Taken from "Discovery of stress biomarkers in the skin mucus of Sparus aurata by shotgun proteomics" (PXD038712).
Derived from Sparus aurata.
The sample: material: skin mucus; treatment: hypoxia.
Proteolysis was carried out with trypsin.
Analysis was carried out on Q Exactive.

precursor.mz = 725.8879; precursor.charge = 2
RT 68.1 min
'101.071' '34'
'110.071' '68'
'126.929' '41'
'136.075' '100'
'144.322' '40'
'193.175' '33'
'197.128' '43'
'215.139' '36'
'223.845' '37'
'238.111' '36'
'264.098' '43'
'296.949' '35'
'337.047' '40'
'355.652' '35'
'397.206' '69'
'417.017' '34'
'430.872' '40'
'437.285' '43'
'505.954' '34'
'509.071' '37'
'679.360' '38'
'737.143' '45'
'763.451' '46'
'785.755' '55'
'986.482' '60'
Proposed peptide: LTLHGLQQYYSK
Reliability: 0.90
Elemental formula: C67H103N17O19; Error: -0.3 ppm; Explained intensity: 41%; Bond coverage: 4 of 11; Protein: RNA helicase (DDX39A, A0A671YEA2); Position in protein: 280-291; Taxon: Sparus aurata; Observed mass: 1449.761 Da; Residues the ladder does not order: L1-T2, L3-H4, G5-Q7, Q8-Y9, Y10-K12
Marked peaks:
'101.071' '34' = immonium Q
'110.071' '68' = immonium H
'126.929' '41' = unknown
'136.075' '100' = immonium Y
'144.322' '40' = unknown
'193.175' '33' = unknown
'197.128' '43' = b2-H2O
'215.139' '36' = b2
'223.845' '37' = unknown
'238.111' '36' = unknown
'264.098' '43' = unknown
'296.949' '35' = unknown
'337.047' '40' = unknown
'355.652' '35' = unknown
'397.206' '69' = y3
'417.017' '34' = unknown
'430.872' '40' = unknown
'437.285' '43' = unknown
'505.954' '34' = unknown
'509.071' '37' = unknown
'679.360' '38' = unknown
'737.143' '45' = unknown
'763.451' '46' = b7
'785.755' '55' = unknown
'986.482' '60' = y8